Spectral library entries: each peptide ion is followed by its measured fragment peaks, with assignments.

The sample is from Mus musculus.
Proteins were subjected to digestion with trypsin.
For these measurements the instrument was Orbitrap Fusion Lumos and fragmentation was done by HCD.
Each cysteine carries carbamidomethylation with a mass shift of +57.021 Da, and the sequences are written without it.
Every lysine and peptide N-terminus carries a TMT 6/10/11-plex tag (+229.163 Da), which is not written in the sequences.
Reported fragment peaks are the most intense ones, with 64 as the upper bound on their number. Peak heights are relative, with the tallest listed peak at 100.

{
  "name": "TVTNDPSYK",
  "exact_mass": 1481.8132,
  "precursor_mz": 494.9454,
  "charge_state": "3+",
  "productMz": [136.076, 157.097, 158.092, 173.150, 175.119, 178.202, 185.092, 198.124, 226.118, 230.077, 230.170, 248.181, 257.165, 274.187, 287.192, 303.223, 314.098, 331.218, 337.706, 343.254, 362.216, 376.276, 380.706, 386.260, 402.292, 412.276, 430.286, 471.313, 477.324, 487.308, 489.360, 503.339, 505.318, 513.324, 531.334, 539.339, 564.356, 587.324, 599.372, 600.374, 604.387, 608.361, 617.382, 626.371, 636.356, 645.377, 662.404, 675.388, 688.419, 692.414, 705.413, 713.458, 716.369, 718.429, 723.424, 742.392, 743.378, 760.403, 830.495, 831.493, 833.501, 835.427, 926.478, 944.487],
  "ab": [24, 10, 3, 4, 13, 15, 9, 4, 10, 5, 49, 5, 6, 7, 4, 7, 5, 39, 4, 4, 6, 100, 4, 4, 14, 5, 49, 4, 7, 7, 9, 4, 3, 22, 34, 75, 34, 4, 6, 6, 5, 8, 7, 85, 24, 37, 5, 6, 9, 9, 7, 4, 8, 8, 32, 4, 19, 99, 5, 8, 15, 4, 6, 3],
  "assignment": ["immonium Y", "int PS-CO", "", "", "", "", "int PS", "", "", "int ND", "tag ion", "", "", "", "", "a1", "", "b1", "", "", "y4(2+)", "y1", "", "", "a2", "b2-H2O", "b2", "", "", "", "", "a3", "", "b3-H2O", "b3", "y2", "", "", "", "", "", "y3-H2O", "a4", "y3", "", "b4", "", "", "", "", "y4-H2O", "", "", "", "y4", "b5-H2O", "b5-NH3", "b5", "", "", "", "", "b7-H2O", "b7"]
}
Confidence: 0.99

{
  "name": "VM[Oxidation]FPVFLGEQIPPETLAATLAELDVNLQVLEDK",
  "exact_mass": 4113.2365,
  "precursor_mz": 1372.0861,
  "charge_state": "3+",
  "productMz": [120.081, 178.198, 178.205, 187.071, 230.170, 310.140, 324.155, 329.239, 376.276, 397.208, 407.193, 425.203, 476.274, 483.771, 491.303, 510.292, 520.277, 538.287, 559.344, 581.329, 591.314, 595.348, 609.324, 620.345, 623.343, 652.367, 680.361, 733.429, 755.465, 763.398, 781.411, 791.468, 819.464, 832.497, 874.537, 876.481, 902.533, 938.538, 943.531, 960.555, 966.532, 1015.618, 1072.640, 1073.641, 1079.615, 1094.572, 1187.683, 1201.682, 1265.681, 1286.750, 1329.740, 1365.743, 1393.739, 1401.779, 1414.833, 1442.823, 1478.828, 1506.822, 1507.825, 1514.863, 1515.865, 1643.904, 1714.939, 1715.948],
  "ab": [14, 32, 100, 10, 48, 10, 26, 11, 91, 13, 25, 34, 16, 10, 30, 20, 14, 22, 25, 14, 10, 13, 37, 34, 46, 15, 32, 45, 20, 32, 11, 11, 46, 32, 10, 10, 23, 11, 14, 34, 78, 20, 10, 29, 33, 10, 32, 16, 30, 21, 42, 13, 83, 32, 11, 32, 19, 68, 74, 12, 12, 12, 11, 14],
  "assignment": ["immonium F", "", "", "int GE", "tag ion", "", "int PPE", "b1", "y1", "", "", "int PPET", "b2", "", "y2", "", "", "int PPETL", "b3-CH4SO", "", "", "a3", "int PPETLA", "y3", "b3", "", "", "y4", "b5-CH4SO", "", "", "a5", "b5", "y5", "", "", "b6-CH4SO", "a6", "y6-NH3", "y6", "b6", "b7-CH4SO", "b8-CH4SO", "y7", "b7", "", "y8", "b9-CH4SO", "b9", "y9", "b10-CH4SO", "a10", "b10", "y10", "", "b11-CH4SO", "a11", "b11", "b11 13C", "y11", "y11 13C", "y12", "y13", "y13 13C"]
}
Confidence: 0.99

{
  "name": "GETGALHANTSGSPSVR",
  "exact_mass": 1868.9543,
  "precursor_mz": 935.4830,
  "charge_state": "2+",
  "productMz": [132.380, 138.055, 140.542, 169.728, 175.119, 178.202, 179.588, 198.241, 205.472, 206.487, 206.597, 217.052, 220.042, 222.088, 230.170, 241.226, 262.085, 305.057, 320.308, 376.524, 416.233, 441.246, 448.244, 458.272, 463.301, 483.765, 517.282, 528.279, 574.303, 595.573, 611.541, 617.344, 622.452, 629.527, 645.340, 688.358, 706.547, 758.424, 790.404, 848.429, 867.492, 895.481, 904.450, 913.471, 920.477, 926.478, 966.519, 975.484, 1044.444, 1101.853, 1107.524, 1112.544, 1225.623, 1296.668, 1353.683, 1392.014, 1394.676, 1454.736, 1528.104, 1640.796, 1698.818, 1711.835, 1712.838, 1714.845],
  "ab": [3, 4, 4, 4, 11, 100, 4, 4, 4, 3, 3, 3, 4, 4, 14, 4, 5, 4, 4, 4, 17, 7, 4, 7, 14, 9, 7, 4, 13, 4, 4, 5, 4, 5, 25, 4, 4, 30, 5, 5, 6, 19, 13, 9, 5, 20, 7, 18, 4, 5, 6, 27, 10, 5, 11, 6, 5, 13, 5, 8, 5, 17, 21, 21],
  "assignment": ["", "", "", "", "y1", "", "", "", "", "", "", "", "", "", "tag ion", "", "", "", "", "", "b2", "y4-NH3", "", "y4", "", "b8(2+)", "b3", "y5-NH3", "b4", "", "", "a5", "", "", "b5", "", "", "b6", "y8", "b16(2+)", "a7", "b7", "y9", "", "", "precursor-H2O(2+)", "b8", "y10", "", "", "", "y11", "y12", "y13", "y14", "", "b13-H2O", "y15", "", "", "", "", "", ""]
}
Confidence: 0.99

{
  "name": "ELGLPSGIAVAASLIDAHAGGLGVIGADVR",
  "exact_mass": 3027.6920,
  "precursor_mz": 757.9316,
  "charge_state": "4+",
  "productMz": [120.081, 143.118, 167.081, 171.113, 175.119, 178.203, 201.123, 209.103, 224.103, 230.113, 230.170, 242.113, 242.150, 254.150, 274.187, 324.130, 325.187, 327.203, 359.213, 376.276, 404.742, 426.235, 433.253, 442.260, 472.297, 489.360, 498.800, 517.273, 525.305, 529.318, 534.319, 611.339, 614.407, 630.357, 642.402, 708.367, 729.426, 751.409, 779.404, 786.447, 826.487, 855.513, 860.969, 861.471, 865.497, 882.506, 883.508, 896.488, 899.529, 932.007, 932.509, 948.490, 949.501, 956.552, 968.597, 982.043, 996.592, 1013.573, 1067.629, 1084.610, 1221.669, 1292.706, 1407.732, 1520.814],
  "ab": [4, 6, 4, 7, 7, 12, 3, 7, 16, 3, 7, 5, 5, 4, 53, 3, 3, 7, 4, 10, 4, 7, 11, 3, 6, 5, 10, 13, 3, 27, 8, 5, 14, 10, 100, 4, 3, 3, 4, 13, 8, 3, 4, 6, 7, 3, 96, 4, 3, 5, 7, 3, 3, 8, 4, 3, 12, 37, 21, 39, 19, 10, 13, 6],
  "assignment": ["", "int LG-CO", "", "int LG", "y1", "", "int SL", "int AH", "int PSG-H2O", "int AAS", "tag ion", "int PSG", "int GIA", "", "y2", "int DAH", "", "int GLGV", "b1", "", "", "int PSGIA", "", "", "b2", "", "", "y5", "int PSGIAV", "b3", "", "y13(2+)", "a4", "y6", "b4", "", "y7", "", "", "y8", "b6", "a7", "y18(2+)", "y18(2+) 13C", "b7-H2O", "y9-NH3", "b7", "y19(2+)", "y9", "y20(2+)", "y20(2+) 13C", "", "", "y10", "a8", "", "b8", "y11", "b9", "y12", "y13", "y14", "y15", "y16"]
}
Confidence: 0.99

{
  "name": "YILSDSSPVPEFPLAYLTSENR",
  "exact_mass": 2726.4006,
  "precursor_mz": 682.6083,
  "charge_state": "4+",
  "productMz": [120.081, 136.075, 169.133, 173.128, 175.119, 178.198, 178.204, 183.149, 185.092, 199.107, 201.123, 211.144, 227.102, 229.118, 230.170, 244.092, 249.160, 289.162, 356.731, 365.244, 374.171, 376.276, 393.233, 433.297, 447.313, 473.327, 477.322, 491.302, 504.334, 505.237, 506.318, 556.365, 590.371, 603.403, 606.284, 619.401, 655.345, 655.434, 706.434, 712.455, 719.368, 719.413, 732.446, 781.477, 790.450, 821.461, 846.488, 872.484, 882.432, 890.483, 903.535, 908.493, 923.451, 953.469, 977.514, 995.524, 1042.592, 1043.593, 1060.629, 1066.550, 1142.661, 1163.606, 1191.642, 1536.770],
  "ab": [27, 31, 12, 6, 10, 6, 40, 7, 9, 8, 8, 9, 28, 8, 21, 11, 7, 13, 8, 7, 14, 61, 10, 67, 10, 8, 6, 15, 100, 15, 25, 22, 18, 27, 31, 26, 9, 10, 11, 7, 24, 14, 9, 14, 27, 25, 8, 22, 19, 14, 13, 18, 7, 19, 27, 19, 13, 17, 7, 12, 9, 34, 10, 7],
  "assignment": ["immonium F", "immonium Y", "", "", "y1", "", "", "", "", "", "", "", "", "", "tag ion", "", "", "y2", "", "", "int PEF", "", "b1", "", "", "", "", "", "", "y4", "b2", "", "", "", "y5", "b3", "int PEFPLA", "", "b4", "", "y6", "", "", "", "", "b5", "", "", "y7", "b6-H2O", "", "b6", "", "y8", "b7-H2O", "b7", "", "", "", "y9", "", "y10", "b9", "y13"]
}
Confidence: 0.99

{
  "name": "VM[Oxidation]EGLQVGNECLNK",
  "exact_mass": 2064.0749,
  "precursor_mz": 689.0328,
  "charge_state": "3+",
  "productMz": [136.076, 173.129, 175.119, 178.202, 201.124, 223.155, 230.170, 242.150, 255.207, 331.673, 340.190, 354.188, 372.189, 376.276, 386.187, 410.730, 428.732, 441.266, 442.729, 451.242, 471.228, 473.292, 474.759, 476.275, 490.319, 494.695, 506.758, 542.314, 560.323, 570.309, 598.340, 603.403, 605.317, 606.313, 619.362, 634.307, 662.339, 679.373, 707.368, 711.424, 747.427, 763.434, 771.366, 775.423, 787.373, 817.462, 820.453, 828.494, 839.482, 844.395, 884.450, 903.481, 923.437, 924.422, 938.551, 941.447, 941.577, 948.508, 1002.548, 1054.531, 1063.540, 1165.566, 1182.589, 1295.676],
  "ab": [4, 5, 5, 9, 4, 3, 22, 4, 4, 5, 5, 22, 24, 25, 45, 5, 4, 3, 9, 4, 4, 3, 10, 4, 23, 11, 12, 4, 3, 21, 3, 13, 3, 3, 4, 29, 17, 5, 16, 5, 4, 10, 20, 13, 5, 6, 4, 13, 8, 17, 4, 21, 5, 8, 3, 100, 9, 3, 4, 16, 4, 5, 13, 3],
  "assignment": ["", "", "", "", "", "", "tag ion", "", "", "", "", "", "", "y1", "", "", "", "", "", "", "", "y2-NH3", "", "b2", "y2", "", "", "", "", "", "b4-CH4SO", "y3", "b3", "", "", "", "b4", "", "", "b5-CH4SO", "a5", "y4", "", "b5", "", "", "", "", "b6-CH4SO", "", "", "b6", "", "", "b7-CH4SO", "", "", "", "b7", "", "y7", "", "", ""]
}
Confidence: 0.99